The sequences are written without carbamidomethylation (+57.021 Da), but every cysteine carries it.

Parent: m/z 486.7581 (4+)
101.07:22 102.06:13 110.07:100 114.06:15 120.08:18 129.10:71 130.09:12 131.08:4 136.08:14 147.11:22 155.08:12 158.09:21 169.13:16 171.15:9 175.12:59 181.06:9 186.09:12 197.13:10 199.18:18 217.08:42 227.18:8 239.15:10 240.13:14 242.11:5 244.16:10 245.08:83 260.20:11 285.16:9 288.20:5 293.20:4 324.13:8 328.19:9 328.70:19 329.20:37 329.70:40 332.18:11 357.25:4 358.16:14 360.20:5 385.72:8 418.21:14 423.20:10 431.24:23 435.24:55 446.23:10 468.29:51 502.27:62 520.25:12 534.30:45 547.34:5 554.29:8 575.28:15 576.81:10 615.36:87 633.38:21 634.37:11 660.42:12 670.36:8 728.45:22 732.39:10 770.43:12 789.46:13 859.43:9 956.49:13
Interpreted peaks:
y(1) 175.12
y(3) 435.24
y(4) 534.30
y(6) 770.43
y(6)^2 385.72
y(8) 956.49
y(10)^2 576.81
b(1) 114.06
b(2) 242.11
b(5) 554.29
y(1)-17 158.09
y(3)-17 418.21
int GEH 324.13
int PSHT 423.20
int PSHTP 520.25
imm(Q) 101.07
imm(E) 102.06
imm(H) 110.07
imm(Y) 136.08
Leading candidate: (ac)-AQKPSHTPVGEHVVPYR
How sure: 0.99
Intensity explained: 33%
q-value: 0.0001
Measured neutral mass: 1943.003 Da
Residues the ladder does not order: K3-S5, H6-T7, P8-V9, G10-E11, H12-V13, P15-Y16

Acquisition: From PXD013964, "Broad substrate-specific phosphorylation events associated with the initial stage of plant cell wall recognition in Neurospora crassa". Taxonomy: Neurospora crassa. The digesting enzyme was trypsin. What were the spectra measured on? Q Exactive.